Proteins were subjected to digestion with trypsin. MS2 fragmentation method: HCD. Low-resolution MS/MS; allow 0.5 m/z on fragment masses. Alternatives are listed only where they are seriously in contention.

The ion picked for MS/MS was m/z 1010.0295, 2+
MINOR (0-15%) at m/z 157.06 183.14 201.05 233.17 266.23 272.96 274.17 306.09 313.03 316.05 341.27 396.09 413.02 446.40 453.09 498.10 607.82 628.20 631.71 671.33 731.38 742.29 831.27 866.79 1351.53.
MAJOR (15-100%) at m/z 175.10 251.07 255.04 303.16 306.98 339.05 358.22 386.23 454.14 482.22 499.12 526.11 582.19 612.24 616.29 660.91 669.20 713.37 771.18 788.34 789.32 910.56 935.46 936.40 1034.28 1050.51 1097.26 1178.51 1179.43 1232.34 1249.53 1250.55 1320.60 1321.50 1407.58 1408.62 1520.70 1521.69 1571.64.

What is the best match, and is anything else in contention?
{"GTNLLLSAAQDFGDITVQR": 0.99}

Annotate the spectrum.
175.10: y(1)
303.16: y(2)
616.29: y(5)
731.38: y(6)
788.34: y(7)
935.46: y(8)
1050.51: y(9)
1178.51: y(10)
1249.53: y(11)
1320.60: y(12)
660.91: y(12)²⁺
1407.58: y(13)
1520.70: y(14)
272.96: b(3)
386.23: b(4)
499.12: b(5)
612.24: b(6)
157.06: y(1)-H2O
713.37: y(6)-H2O
255.04: b(3)-H2O
482.22: b(5)-NH3
358.22: a(4)
671.33: a(7)
742.29: a(8)
936.40: y(8) isotope
1250.55: y(11) isotope
1321.50: y(12) isotope
1408.62: y(13) isotope
1521.69: y(14) isotope